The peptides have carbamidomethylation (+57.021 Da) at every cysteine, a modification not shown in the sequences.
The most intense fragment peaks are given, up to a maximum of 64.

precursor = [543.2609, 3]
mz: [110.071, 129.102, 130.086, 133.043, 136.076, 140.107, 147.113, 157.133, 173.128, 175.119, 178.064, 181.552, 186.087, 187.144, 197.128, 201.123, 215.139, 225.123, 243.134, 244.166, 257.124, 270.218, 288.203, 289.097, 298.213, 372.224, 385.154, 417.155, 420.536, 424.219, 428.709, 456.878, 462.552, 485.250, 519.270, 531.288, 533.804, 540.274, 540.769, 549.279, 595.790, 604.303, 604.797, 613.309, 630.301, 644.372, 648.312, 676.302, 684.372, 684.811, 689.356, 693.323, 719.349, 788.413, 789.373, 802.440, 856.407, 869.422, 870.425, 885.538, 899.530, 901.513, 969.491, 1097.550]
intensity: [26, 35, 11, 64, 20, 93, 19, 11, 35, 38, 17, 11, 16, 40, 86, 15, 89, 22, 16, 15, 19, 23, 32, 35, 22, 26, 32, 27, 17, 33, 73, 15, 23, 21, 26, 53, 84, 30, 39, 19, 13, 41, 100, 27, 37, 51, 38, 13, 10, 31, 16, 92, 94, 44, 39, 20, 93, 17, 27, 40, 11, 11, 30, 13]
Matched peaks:
m/z 110.07: imm. H
m/z 133.04: imm. C(cam)
m/z 175.12: y1
m/z 215.14: a2
m/z 225.12: b2-H2O
m/z 243.13: b2
m/z 257.12: internal-QQ
m/z 289.10: internal-CQ
m/z 385.15: b3-H2O
m/z 417.16: internal-CQQ
m/z 428.71: y6++
m/z 462.55: y10+++
m/z 485.25: y7++
m/z 519.27: y3
m/z 540.27: y8-H2O++
m/z 540.77: y8-NH3++
m/z 549.28: y8++
m/z 604.30: y9-H2O++
m/z 604.80: y9-NH3++
m/z 613.31: y9++
m/z 630.30: y4-H2O
m/z 648.31: y4
m/z 684.81: y10-NH3++
m/z 693.32: y10++
m/z 719.35: y5
m/z 856.41: y6
m/z 969.49: y7
m/z 1097.55: y8
Top hit: ELCQQIHAECK[Propionyl]R, probability 0.90
PTMs: propionylation on K11
Elemental formula: C66H110N22O22S2
Calculated mass: 1626.7606 Da
Protein match: ATP-dependent RNA helicase DDX42 (DDX42, Q86XP3)
Species: Homo sapiens
Order not fixed by the main ion series: E1-L2, C10-K11

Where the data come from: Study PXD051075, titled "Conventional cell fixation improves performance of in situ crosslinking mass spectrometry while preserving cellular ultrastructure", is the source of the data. Species listed for the study: Escherichia coli and Homo sapiens. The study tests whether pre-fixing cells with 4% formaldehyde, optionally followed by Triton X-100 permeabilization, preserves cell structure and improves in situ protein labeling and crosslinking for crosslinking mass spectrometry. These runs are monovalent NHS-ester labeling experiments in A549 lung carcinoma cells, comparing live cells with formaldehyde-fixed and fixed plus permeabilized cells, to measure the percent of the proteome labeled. Recorded for this sample: strain: A549; material: cells; treatment: 4% formaldehyde fixation; dose: 1 mM labeling reagent; time: 30 min labeling; medium: Ham's F-12K with 10% FBS. The protein sample was treated with trypsin for digestion. Fragment spectra were generated by HCD and measured on Orbitrap Eclipse.